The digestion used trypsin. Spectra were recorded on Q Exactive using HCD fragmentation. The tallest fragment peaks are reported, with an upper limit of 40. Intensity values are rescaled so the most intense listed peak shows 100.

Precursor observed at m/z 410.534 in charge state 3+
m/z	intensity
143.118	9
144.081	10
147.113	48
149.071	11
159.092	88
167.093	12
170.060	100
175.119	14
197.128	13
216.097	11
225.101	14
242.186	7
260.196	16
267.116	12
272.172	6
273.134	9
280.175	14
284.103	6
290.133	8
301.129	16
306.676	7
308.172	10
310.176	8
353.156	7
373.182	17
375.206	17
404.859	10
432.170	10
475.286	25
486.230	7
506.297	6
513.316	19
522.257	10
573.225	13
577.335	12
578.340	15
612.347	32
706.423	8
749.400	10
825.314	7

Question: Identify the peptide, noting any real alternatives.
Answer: WMYHHSQLK (99%)

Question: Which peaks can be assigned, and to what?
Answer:
159.092 → Imm-W
147.113 → y1+
612.347 → y5+
475.286 → y4+
375.206 → y6++
301.129 → int. YH
260.196 → y2+
216.097 → int. SQ
522.257 → y8++
404.859 → parent-NH3+++
749.400 → y6+
432.170 → int. MYH
273.134 → int. YH-CO
290.133 → a2+
306.676 → y5++
242.186 → y2-H2O+
353.156 → int. HSQ

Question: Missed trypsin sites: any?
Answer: Missed sites: 0.

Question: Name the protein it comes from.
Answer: Aldo-keto reductase family 7 member A3 (Akr7a3, P38918), residues 266 to 274.